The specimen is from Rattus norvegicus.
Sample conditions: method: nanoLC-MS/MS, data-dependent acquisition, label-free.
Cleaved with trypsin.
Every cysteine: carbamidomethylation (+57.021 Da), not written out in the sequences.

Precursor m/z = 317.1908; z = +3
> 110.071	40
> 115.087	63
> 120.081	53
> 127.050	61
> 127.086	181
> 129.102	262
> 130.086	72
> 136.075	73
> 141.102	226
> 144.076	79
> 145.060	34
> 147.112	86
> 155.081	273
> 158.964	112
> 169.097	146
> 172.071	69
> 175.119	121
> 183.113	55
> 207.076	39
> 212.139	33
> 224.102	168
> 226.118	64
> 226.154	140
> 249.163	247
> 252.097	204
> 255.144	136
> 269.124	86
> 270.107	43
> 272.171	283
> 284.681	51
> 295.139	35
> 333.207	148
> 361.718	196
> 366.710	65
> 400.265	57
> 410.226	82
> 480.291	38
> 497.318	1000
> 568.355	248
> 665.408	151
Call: INGPAPKPR
Confidence: 0.99
Formula: C42H72N14O11 | Precursor error: +0.1 ppm | Explained intensity: 73% | Protein: Alpha-1B-glycoprotein (A1bg, Q9EPH1) | Position in protein: 414-422 | Taxon: Rattus norvegicus
Explained peaks:
127.086 int GP-CO
141.102 int PA-CO
144.076 int NG-CO
155.081 int GP
169.097 int PA
172.071 int NG
175.119 y1
226.118 int GPA
226.154 int PK
249.163 y4++
255.144 y2-NH3
269.124 int NGP
272.171 y2
284.681 y5++
333.207 y6++
361.718 y7++
400.265 y3
410.226 y8-NH3++
480.291 y4-NH3
497.318 y4
568.355 y5
665.408 y6